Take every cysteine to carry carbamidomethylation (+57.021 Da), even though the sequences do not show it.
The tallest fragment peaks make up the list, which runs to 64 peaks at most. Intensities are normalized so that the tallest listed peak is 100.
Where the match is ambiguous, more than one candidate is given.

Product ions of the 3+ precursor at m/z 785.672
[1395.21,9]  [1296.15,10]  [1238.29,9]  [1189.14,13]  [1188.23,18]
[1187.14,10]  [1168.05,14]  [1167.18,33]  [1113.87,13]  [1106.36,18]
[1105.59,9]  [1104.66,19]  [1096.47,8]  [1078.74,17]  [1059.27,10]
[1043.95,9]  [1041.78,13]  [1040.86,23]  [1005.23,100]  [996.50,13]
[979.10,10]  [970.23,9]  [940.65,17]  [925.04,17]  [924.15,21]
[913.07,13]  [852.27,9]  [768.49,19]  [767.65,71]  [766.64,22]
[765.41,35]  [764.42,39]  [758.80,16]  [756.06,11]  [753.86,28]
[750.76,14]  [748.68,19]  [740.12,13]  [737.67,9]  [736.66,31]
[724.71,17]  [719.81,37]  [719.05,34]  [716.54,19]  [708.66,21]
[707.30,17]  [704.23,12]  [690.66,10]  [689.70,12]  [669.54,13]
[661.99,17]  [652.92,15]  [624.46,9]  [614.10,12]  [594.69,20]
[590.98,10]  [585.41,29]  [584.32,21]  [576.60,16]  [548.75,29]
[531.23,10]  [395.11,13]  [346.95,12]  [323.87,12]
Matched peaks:
  1005.23 b17 2+
  719.81 y6
  719.05 y18 3+
  1167.18 b10
  736.66 b19 3+
  924.15 b8
  584.32 b10 2+
  594.69 y10 2+
  1104.66 b19 2+
  716.54 y12 2+
  1188.23 y10
  652.92 b6
  1168.05 b10 iso1
  1189.14 y10 iso1
  346.95 y3
  1059.27 y9
  590.98 y5
  1296.15 b11
Proposed sequence: AEAEHDRDQDEPNKEEDAEK [0.99]
PTMs: none; Calculated mass: 2353.9895 Da; Intensity explained: 36%; Bond coverage: 9 of 19; Measured neutral mass: 2353.994 Da; Order taken from the database: A1-E2, A3-D6, R7-D8, Q9-D10, P12-K14, E16-D17, A18-E19

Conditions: The protease here was trypsin. Fragmentation = CID. Fragments were measured at unit resolution, so match them within 0.5 m/z.